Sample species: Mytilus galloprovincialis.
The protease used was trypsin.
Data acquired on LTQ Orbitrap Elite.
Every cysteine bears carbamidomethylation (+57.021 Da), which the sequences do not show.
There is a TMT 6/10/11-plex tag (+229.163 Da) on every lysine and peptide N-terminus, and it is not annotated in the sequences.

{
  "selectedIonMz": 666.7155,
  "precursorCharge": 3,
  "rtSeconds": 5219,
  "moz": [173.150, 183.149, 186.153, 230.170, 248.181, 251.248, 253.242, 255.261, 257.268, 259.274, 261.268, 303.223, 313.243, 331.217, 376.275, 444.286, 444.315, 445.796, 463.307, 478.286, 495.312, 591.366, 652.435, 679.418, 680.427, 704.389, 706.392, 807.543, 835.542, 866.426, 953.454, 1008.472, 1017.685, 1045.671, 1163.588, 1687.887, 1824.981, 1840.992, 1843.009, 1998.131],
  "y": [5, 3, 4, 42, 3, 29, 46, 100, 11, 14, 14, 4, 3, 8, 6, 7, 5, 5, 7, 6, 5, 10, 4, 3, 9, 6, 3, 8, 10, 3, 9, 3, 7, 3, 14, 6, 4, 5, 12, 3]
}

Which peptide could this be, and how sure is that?
TFKPISCDQSK
Estimated confidence: 99%

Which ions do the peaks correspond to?
230.170	whole tag
303.223	a1
331.217	b1
376.275	y1
463.307	y2
478.286	b2
591.366	y3
704.389	b8 2+
706.392	y4
807.543	a3
835.542	b3
866.426	y5
953.454	y6
1017.685	a5
1045.671	b5
1163.588	y8
1998.131	parent

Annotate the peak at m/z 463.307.
The peak at m/z 463.307 is the ion y2, which here means the last 2 residues (SK), charge 1+.

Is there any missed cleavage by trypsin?
Zero.

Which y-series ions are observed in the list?
y1, y2, y3, y4, y5, y6 and y8.